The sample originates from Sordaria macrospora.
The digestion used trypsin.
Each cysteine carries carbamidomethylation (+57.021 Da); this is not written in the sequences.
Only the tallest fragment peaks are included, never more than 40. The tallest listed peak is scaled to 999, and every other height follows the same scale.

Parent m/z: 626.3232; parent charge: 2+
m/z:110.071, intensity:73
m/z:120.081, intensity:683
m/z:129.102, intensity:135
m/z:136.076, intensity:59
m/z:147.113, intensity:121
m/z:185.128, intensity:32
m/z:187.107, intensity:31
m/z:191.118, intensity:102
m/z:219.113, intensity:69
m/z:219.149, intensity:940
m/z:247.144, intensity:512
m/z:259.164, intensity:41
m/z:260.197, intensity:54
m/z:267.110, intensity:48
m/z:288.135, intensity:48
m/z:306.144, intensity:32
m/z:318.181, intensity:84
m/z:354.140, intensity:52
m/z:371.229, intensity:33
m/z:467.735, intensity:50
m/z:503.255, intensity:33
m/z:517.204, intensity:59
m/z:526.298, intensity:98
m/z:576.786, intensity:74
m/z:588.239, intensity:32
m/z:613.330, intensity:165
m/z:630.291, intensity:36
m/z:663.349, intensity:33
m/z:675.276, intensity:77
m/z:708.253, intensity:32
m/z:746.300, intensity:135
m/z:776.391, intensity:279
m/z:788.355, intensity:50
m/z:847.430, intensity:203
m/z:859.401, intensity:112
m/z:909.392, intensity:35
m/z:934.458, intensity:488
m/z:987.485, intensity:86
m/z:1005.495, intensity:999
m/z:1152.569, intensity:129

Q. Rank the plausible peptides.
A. VFASAYSHELK
Match probability: 0.99

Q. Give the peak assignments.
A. imm(H) 110.071 | imm(F) 120.081 | y1-H2O 129.102 | imm(Y) 136.076 | y1 147.113 | FA-CO internal 191.118 | FA internal 219.113 | a2 219.149 | b2 247.144 | y2 260.197 | HE internal 267.110 | FAS-H2O internal 288.135 | FAS internal 306.144 | b3 318.181 | SHE internal 354.140 | y3-H2O 371.229 | y8++ 467.735 | y9++ 503.255 | YSHE internal 517.204 | y4 526.298 | y10++ 576.786 | y5 613.330 | y6 776.391 | y7 847.430 | y8 934.458 | y9-H2O 987.485 | y9 1005.495 | y10 1152.569